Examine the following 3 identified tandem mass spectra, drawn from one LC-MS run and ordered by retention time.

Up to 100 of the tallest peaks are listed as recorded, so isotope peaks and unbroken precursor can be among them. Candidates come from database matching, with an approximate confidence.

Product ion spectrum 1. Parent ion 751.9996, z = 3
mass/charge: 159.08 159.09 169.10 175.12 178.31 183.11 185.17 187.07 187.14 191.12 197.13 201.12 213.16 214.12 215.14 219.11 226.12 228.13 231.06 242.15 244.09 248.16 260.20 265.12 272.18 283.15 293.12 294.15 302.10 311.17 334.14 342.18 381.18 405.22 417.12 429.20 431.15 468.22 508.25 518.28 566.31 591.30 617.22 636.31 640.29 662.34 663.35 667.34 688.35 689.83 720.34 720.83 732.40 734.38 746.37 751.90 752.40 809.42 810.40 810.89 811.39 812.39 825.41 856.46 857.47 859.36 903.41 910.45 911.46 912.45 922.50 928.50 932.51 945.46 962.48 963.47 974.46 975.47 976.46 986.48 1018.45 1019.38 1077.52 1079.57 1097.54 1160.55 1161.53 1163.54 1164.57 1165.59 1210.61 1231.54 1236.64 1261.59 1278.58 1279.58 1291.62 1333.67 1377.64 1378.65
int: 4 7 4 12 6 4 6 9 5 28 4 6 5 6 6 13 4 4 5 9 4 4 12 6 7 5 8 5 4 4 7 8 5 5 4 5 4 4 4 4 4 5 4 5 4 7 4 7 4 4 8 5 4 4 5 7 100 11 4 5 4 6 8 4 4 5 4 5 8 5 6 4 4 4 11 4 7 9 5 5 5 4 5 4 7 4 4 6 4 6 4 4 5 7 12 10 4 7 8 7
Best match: FADDGEELVN(deam)SNHYASDEIK (prob. 95%)
Assignments: 260.20 (y2), 591.30 (y5), 662.34 (y6), 825.41 (y7), 962.48 (y8), 1163.54 (y10), 1278.58 (y11), 1377.64 (y12), 903.41 (y16^2+), 1018.45 (y18^2+), 219.11 (b2), 334.14 (b3), 617.22 (b6-H2O), 859.36 (b8-H2O), 191.12 (a2), 302.10 (internal ADD), 431.15 (internal DGEE), 663.35 (y6 M+1), 1279.58 (y11 M+1), 1378.65 (y12 M+1)

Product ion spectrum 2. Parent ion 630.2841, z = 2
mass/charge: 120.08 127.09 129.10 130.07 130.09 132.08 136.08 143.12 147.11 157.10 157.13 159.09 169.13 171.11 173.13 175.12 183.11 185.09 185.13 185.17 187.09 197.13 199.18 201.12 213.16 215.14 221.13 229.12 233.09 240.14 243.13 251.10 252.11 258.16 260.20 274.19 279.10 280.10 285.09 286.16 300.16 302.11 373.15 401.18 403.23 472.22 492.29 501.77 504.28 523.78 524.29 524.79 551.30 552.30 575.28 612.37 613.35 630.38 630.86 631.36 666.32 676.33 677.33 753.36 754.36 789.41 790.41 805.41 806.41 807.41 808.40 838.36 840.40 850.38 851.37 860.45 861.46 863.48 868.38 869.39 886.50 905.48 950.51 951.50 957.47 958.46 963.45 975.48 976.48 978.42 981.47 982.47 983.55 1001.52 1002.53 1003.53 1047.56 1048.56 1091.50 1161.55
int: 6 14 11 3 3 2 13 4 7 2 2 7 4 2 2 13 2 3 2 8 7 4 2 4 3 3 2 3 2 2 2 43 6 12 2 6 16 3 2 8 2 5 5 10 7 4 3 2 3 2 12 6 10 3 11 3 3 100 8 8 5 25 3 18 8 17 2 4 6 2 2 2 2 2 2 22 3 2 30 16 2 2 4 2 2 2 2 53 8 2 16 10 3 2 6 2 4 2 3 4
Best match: DYLN(deam)SDSAFAR (prob. 99%)
Assignments: 175.12 (y1), 551.30 (y5), 666.32 (y6), 753.36 (y7), 868.38 (y8), 981.47 (y9), 279.10 (b2), 850.38 (y8-H2O), 963.45 (y9-H2O), 251.10 (a2), 120.08 (immonium F), 136.08 (immonium Y), 252.11 (a2 M+1), 280.10 (b2 M+1), 552.30 (y5 M+1), 754.36 (y7 M+1), 869.39 (y8 M+1), 982.47 (y9 M+1)

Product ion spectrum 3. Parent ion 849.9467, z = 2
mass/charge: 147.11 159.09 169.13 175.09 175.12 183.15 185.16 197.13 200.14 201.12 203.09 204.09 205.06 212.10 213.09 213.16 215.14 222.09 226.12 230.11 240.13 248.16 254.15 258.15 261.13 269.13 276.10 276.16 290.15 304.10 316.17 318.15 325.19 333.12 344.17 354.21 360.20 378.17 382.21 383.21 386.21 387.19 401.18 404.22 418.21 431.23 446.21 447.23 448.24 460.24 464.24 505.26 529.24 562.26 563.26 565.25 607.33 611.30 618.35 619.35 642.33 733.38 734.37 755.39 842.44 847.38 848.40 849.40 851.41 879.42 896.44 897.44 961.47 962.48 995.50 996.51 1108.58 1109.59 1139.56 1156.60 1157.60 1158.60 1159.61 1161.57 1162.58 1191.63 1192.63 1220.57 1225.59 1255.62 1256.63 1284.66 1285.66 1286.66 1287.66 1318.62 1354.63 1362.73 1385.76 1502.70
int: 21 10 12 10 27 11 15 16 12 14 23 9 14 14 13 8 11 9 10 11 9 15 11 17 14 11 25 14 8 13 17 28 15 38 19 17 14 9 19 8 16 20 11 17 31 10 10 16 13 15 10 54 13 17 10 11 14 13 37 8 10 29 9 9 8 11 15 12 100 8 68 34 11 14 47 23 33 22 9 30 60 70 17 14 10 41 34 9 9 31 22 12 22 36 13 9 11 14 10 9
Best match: AMLVGAPVIGLN(deam)DSGGAR (prob. 85%)
Assignments: 175.12 (y1), 360.20 (y4), 447.23 (y5), 562.26 (y6), 847.38 (y9), 1156.60 (y12), 1284.66 (y14), 203.09 (b2), 316.17 (b3), 1139.56 (y12-NH3), 175.09 (a2), 563.26 (y6 M+1)

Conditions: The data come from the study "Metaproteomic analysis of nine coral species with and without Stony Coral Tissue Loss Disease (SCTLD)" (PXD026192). Metaproteomic survey of the coral holobiont in nine reef-building coral species sampled as apparently healthy colonies or colonies with Stony Coral Tissue Loss Disease (SCTLD), to find molecular traits of disease progression shared across species. The runs here cover six species. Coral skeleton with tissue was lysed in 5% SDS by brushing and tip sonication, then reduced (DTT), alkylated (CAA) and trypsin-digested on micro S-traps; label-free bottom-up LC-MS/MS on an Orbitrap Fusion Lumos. Digestion protease: trypsin. Mass spectrometer used: Orbitrap Fusion Lumos.